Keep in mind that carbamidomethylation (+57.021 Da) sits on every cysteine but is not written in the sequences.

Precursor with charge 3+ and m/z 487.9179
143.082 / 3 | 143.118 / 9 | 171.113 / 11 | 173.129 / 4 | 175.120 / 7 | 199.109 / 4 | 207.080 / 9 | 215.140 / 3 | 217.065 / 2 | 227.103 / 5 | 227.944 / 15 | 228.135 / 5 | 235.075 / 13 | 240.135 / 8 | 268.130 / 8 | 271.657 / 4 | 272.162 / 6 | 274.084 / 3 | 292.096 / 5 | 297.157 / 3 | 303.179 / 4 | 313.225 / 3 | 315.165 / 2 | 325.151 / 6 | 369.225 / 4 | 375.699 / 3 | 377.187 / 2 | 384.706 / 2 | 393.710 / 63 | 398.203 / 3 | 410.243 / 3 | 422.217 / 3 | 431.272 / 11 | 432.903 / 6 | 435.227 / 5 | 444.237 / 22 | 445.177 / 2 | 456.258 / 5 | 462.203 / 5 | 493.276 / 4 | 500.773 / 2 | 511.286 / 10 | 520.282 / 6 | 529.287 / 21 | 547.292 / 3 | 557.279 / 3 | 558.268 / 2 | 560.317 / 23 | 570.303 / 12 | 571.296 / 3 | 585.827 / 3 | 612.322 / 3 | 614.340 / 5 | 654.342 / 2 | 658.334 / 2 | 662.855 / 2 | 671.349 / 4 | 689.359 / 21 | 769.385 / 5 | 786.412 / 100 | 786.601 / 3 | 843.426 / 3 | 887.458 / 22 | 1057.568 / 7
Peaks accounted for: int GL-CO = 143.118, int GL = 171.113, y1 = 175.120, int TP = 199.109, a2 = 207.080, int LT = 215.140, b2-H2O = 217.065, int PE = 227.103, int GLG = 228.135, b2 = 235.075, y4-H2O^2+ = 271.657, int GLT = 272.162, b3-H2O = 274.084, b3 = 292.096, y2 = 303.179, int SGLG = 315.165, y6-H2O^2+ = 384.706, y6^2+ = 393.710, b5-CH4SO = 398.203, y3 = 431.272, y7-H2O^2+ = 435.227, y7^2+ = 444.237, b5 = 462.203, y8^2+ = 500.773, b6-CH4SO = 511.286, y9-H2O^2+ = 520.282, y9^2+ = 529.287, b6-H2O = 557.279, y4 = 560.317, y10^2+ = 585.827, y11^2+ = 614.340, y5-H2O = 671.349, y5 = 689.359, y6-NH3 = 769.385, y6 = 786.412, y7 = 887.458, y9 = 1057.568
Interpretation: M[+15.9949]SGLGLTPEEKQR (very high, 99%)
Formula: C60H104N18O22S
Theoretical neutral mass: 1460.7293 Da
Bond coverage: 11 of 12
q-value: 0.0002

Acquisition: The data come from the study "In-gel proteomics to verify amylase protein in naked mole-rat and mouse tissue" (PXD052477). The study's record names Mus musculus and Heterocephalus glaber. Sample details: extract: in-gel tryptic digest. Digested with trypsin. Note that the data were acquired on Orbitrap Exploris 480 with HCD fragmentation.